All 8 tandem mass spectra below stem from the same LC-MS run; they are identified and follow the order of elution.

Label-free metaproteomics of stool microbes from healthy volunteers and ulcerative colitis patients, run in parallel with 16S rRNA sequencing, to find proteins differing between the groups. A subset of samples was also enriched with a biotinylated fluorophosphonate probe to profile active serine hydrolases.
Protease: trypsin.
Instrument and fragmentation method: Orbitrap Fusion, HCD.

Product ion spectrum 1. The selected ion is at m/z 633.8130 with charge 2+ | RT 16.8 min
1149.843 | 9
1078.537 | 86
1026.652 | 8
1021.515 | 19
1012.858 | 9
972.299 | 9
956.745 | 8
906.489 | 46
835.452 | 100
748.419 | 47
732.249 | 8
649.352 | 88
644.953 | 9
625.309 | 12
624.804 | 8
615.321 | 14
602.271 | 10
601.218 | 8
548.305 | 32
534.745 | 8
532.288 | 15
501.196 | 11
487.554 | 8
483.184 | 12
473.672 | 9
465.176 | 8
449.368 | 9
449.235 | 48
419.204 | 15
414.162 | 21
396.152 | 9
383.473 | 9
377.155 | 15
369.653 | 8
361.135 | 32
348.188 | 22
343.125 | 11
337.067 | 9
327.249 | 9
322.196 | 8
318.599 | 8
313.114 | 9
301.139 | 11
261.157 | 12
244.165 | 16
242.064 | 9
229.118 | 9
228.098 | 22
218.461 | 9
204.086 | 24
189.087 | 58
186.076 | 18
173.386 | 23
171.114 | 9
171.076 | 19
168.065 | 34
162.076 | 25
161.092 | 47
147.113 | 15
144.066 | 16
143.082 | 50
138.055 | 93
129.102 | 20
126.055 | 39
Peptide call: STGDASVTVTSGGK [confident, 99%]
Precursor error: +1.2 ppm; Matched intensity: 54%; Measured neutral mass: 1265.611 Da
What each peak is:
* 835.452 = y9
* 649.352 = y7
* 1078.537 = y12
* 189.087 = b2
* 449.235 = y5
* 161.092 = a2
* 748.419 = y8
* 906.489 = y10
* 548.305 = y6
* 361.135 = b4
* 348.188 = y4
* 228.098 = b3-18
* 414.162 = b5-18
* 129.102 = y1-18
* 1021.515 = y11
* 171.076 = b2-18
* 147.113 = y1
* 261.157 = y3
* 625.309 = precursor-18(2+) M+1
* 343.125 = b4-18
* 501.196 = b6-18
* 624.804 = precursor-18(2+)

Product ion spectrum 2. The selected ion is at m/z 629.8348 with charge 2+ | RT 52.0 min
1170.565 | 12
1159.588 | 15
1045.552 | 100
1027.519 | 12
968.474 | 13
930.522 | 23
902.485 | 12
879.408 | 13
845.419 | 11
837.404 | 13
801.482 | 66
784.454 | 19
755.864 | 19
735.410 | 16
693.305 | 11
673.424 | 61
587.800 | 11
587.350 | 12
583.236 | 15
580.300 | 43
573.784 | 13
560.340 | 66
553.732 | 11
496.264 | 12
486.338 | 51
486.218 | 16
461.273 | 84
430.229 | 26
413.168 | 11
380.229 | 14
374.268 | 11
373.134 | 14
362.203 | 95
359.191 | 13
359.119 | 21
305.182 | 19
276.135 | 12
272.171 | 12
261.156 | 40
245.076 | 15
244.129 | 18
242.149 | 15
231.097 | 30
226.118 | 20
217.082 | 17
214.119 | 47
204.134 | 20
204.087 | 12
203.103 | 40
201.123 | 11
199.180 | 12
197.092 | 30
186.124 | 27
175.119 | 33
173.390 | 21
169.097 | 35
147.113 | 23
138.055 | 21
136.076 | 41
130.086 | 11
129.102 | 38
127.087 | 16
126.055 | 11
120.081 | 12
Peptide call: VNDEQLVVTGGK [confident, 99%]
Precursor error: -1.1 ppm; Matched intensity: 58%; Measured neutral mass: 1257.655 Da
What each peak is:
* 1045.552 = y10
* 362.203 = y4
* 461.273 = y5
* 560.340 = y6
* 801.482 = y8
* 673.424 = y7
* 214.119 = b2
* 580.300 = y11(2+)
* 261.156 = y3
* 129.102 = y1-18
* 197.092 = b2-17
* 186.124 = a2
* 147.113 = y1
* 930.522 = y9
* 359.119 = int NDE
* 204.134 = y2
* 784.454 = y8-17
* 244.129 = y3-17
* 217.082 = int DE-28
* 486.218 = int DEQL
* 245.076 = int DE
* 1159.588 = y11
* 242.149 = int QL
* 373.134 = int DEQ
* 201.123 = int VT
* 130.086 = y1-17

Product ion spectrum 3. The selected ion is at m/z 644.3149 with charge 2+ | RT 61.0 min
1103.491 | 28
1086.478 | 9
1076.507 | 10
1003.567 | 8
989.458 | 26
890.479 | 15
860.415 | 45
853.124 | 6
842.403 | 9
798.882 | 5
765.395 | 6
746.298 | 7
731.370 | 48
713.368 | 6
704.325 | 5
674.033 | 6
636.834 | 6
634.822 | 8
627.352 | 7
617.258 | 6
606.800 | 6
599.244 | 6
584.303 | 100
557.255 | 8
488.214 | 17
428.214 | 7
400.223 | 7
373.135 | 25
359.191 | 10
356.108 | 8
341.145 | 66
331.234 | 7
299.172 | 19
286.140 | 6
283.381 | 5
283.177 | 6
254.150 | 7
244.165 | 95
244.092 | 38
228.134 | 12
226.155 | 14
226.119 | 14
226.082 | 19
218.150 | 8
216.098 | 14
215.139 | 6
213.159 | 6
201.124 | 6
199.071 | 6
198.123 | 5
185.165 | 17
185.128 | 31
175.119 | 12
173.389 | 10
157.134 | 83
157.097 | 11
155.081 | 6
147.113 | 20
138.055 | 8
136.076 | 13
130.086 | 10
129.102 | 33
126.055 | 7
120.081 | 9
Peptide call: ALNEEFPQDPK [confident, 99%]
Precursor error: +0.7 ppm; Matched intensity: 76%; Measured neutral mass: 1286.615 Da
What each peak is:
* 584.303 = y5
* 244.165 = y2
* 157.134 = a2
* 341.145 = int PQD
* 731.370 = y6
* 860.415 = y7
* 244.092 = int NE
* 129.102 = y1-18
* 185.128 = b2
* 1103.491 = y9
* 989.458 = y8
* 373.135 = int NEE
* 147.113 = y1
* 299.172 = b3
* 226.082 = int NE-18
* 488.214 = int FPQD
* 226.155 = y2-18
* 226.119 = int PQ
* 216.098 = int NE-28
* 228.134 = int LN
* 359.191 = y3
* 130.086 = y1-17
* 1086.478 = y9-17
* 120.081 = immonium F
* 842.403 = y7-18
* 557.255 = b5
* 428.214 = b4
* 713.368 = y6-18
* 704.325 = b6
* 198.123 = int PQ-28

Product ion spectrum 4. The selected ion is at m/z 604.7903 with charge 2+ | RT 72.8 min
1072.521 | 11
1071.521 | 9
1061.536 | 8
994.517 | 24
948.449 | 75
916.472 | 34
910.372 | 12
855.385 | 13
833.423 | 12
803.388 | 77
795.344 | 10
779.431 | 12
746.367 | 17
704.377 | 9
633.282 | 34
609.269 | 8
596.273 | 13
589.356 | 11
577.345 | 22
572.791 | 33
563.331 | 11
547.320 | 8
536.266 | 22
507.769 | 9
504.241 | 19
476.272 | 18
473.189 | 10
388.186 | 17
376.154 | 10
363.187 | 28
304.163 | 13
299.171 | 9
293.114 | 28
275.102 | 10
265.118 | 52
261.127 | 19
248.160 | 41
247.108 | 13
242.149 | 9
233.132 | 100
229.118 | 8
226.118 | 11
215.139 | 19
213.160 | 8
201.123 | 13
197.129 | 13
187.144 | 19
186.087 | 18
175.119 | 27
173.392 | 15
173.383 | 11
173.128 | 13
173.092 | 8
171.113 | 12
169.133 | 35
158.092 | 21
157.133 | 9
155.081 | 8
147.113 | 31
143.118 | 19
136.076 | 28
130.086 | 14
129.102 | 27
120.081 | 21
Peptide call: M[Oxidation]IDEDLIDTK [confident, 99%]
Precursor error: +1.5 ppm; Matched intensity: 36%; Measured neutral mass: 1207.566 Da
What each peak is:
* 233.132 = a2
* 948.449 = y8
* 248.160 = y2
* 572.791 = precursor-64(2+)
* 147.113 = y1
* 363.187 = y3
* 129.102 = y1-18
* 261.127 = b2
* 476.272 = y4
* 130.086 = y1-17
* 197.129 = b2-64
* 596.273 = precursor-17(2+)
* 833.423 = y7
* 589.356 = y5
* 473.189 = int IDED
* 376.154 = b3
* 704.377 = y6
* 1061.536 = y9

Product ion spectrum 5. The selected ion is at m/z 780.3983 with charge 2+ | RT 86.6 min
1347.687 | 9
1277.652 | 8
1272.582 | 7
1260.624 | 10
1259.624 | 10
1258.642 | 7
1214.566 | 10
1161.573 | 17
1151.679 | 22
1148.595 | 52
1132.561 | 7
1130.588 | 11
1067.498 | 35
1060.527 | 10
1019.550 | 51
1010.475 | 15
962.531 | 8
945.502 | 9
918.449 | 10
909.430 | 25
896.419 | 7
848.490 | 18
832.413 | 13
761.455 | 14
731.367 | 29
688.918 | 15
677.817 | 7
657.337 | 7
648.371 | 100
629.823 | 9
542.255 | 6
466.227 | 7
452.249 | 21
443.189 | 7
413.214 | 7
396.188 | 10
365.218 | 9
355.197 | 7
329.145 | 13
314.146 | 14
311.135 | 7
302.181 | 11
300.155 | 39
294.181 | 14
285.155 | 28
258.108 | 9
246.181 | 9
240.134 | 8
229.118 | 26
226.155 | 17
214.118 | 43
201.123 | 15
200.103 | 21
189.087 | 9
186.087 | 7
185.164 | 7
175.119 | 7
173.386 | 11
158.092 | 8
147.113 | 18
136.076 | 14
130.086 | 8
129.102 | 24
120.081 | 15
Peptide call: DLAVTDITPTASNGGK [confident, 99%]
Precursor error: -1.2 ppm; Matched intensity: 21%; Measured neutral mass: 1558.782 Da
What each peak is:
* 300.155 = b3
* 731.367 = y8
* 229.118 = b2
* 129.102 = y1-18
* 147.113 = y1
* 1161.573 = y12
* 201.123 = a2
* 832.413 = y9
* 1060.527 = y11
* 945.502 = y10
* 130.086 = y1-17
* 657.337 = y14-18(2+)

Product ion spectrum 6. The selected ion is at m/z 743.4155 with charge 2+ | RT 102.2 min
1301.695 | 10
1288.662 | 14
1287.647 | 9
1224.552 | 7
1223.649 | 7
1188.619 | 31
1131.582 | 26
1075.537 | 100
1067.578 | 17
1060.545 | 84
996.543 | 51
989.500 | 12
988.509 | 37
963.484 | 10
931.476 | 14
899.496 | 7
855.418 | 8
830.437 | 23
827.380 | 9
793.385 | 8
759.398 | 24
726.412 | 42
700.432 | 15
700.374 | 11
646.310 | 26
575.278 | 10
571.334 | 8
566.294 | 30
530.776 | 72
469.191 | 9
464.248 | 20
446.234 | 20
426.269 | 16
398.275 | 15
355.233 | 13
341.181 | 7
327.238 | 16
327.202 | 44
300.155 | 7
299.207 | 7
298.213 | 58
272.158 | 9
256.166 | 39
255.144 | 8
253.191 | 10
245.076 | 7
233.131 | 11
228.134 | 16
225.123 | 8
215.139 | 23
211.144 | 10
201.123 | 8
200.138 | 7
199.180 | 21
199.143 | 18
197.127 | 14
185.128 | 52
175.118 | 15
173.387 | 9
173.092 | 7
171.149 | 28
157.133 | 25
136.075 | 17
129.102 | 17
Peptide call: AILISGTALAESPSR [confident, 99%]
Precursor error: -2.3 ppm; Matched intensity: 36%; Measured neutral mass: 1484.816 Da
What each peak is:
* 1075.537 = y11
* 298.213 = b3
* 185.128 = b2
* 256.166 = int ALA
* 988.509 = y10
* 1188.619 = y12
* 646.310 = y6
* 157.133 = a2
* 759.398 = y7
* 830.437 = y8
* 446.234 = y4
* 175.118 = y1
* 931.476 = y9
* 1301.695 = y13
* 575.278 = y5

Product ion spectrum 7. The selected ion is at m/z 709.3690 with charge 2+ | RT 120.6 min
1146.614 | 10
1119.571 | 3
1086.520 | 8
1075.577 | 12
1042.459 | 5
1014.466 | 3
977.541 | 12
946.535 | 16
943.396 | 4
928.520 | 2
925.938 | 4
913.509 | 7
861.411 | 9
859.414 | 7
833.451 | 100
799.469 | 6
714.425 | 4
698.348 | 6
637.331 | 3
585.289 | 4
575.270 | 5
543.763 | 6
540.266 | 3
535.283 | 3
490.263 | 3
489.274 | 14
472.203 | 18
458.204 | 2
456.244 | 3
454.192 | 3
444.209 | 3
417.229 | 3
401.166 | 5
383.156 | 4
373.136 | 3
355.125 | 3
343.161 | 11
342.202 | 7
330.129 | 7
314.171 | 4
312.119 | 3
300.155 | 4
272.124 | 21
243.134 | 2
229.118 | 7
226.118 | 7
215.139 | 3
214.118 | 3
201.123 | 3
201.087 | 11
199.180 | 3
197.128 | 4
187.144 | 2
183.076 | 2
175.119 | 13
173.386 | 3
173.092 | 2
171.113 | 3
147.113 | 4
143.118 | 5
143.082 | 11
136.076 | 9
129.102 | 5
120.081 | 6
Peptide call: AAEAEIPVFTVDR [confident, 99%]
Precursor error: -1.0 ppm; Matched intensity: 61%; Measured neutral mass: 1416.723 Da
What each peak is:
* 833.451 = y7
* 272.124 = b3
* 472.203 = b5
* 946.535 = y8
* 175.119 = y1
* 1075.577 = y9
* 201.087 = int AE
* 343.161 = b4
* 143.082 = b2
* 1146.614 = y10
* 330.129 = int EAE
* 120.081 = immonium F
* 401.166 = int AEAE
* 585.289 = b6
* 314.171 = int AEI
* 197.128 = int PV
* 312.119 = int EAE-18
* 444.209 = a5
* 201.123 = int TV
* 454.192 = b5-18
* 417.229 = y7(2+)
* 490.263 = y4
* 637.331 = y5
* 215.139 = int EI-28
* 183.076 = int AE-18
* 173.092 = int AE-28
* 928.520 = y8-18
* 243.134 = int EI

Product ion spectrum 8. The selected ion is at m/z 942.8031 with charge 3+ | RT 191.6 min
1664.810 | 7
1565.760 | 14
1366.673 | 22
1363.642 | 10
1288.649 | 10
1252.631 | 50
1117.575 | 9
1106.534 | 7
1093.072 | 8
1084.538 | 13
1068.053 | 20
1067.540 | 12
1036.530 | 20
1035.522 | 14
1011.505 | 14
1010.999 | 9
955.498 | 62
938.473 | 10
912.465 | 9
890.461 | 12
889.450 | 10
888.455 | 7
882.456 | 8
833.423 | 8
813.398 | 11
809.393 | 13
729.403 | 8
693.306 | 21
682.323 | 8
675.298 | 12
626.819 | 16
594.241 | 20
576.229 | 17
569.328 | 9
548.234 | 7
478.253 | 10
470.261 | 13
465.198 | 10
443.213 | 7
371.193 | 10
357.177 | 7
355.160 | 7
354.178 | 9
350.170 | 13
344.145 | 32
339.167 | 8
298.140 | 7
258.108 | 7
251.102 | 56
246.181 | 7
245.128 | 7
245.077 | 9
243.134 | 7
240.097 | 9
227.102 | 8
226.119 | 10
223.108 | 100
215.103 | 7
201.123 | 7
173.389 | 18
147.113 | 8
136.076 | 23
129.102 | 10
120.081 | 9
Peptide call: SYVDEVIEQVVAQNPAEPEFHQAVK [confident, 99%]
Precursor error: +0.1 ppm; Matched intensity: 74%; Measured neutral mass: 2825.387 Da
What each peak is:
* 223.108 = a2
* 955.498 = y8
* 251.102 = b2
* 1252.631 = y11
* 344.145 = int VDE
* 136.076 = immonium Y
* 1366.673 = y12
* 693.306 = b6
* 594.241 = b5
* 576.229 = b5-18
* 626.819 = y11(2+)
* 1565.760 = y14
* 1011.505 = y18(2+) M+1
* 470.261 = int VIEQ
* 1084.538 = y9
* 350.170 = b3
* 1067.540 = y19(2+)
* 675.298 = b6-18
* 371.193 = int IEQ
* 938.473 = y8-17
* 478.253 = y8(2+)
* 1288.649 = y23(2+)
* 465.198 = b4
* 129.102 = y1-18
* 245.077 = int DE
* 120.081 = immonium F
* 1010.999 = y18(2+)
* 240.097 = int EQ-18
* 729.403 = y6
* 339.167 = int EQV-18
* 147.113 = y1
* 882.456 = y16(2+)
* 227.102 = int EP
* 246.181 = y2
* 443.213 = int VDEV
* 298.140 = int PAE
* 357.177 = int EQV
* 258.108 = int EQ
* 215.103 = int VD
* 243.134 = int IE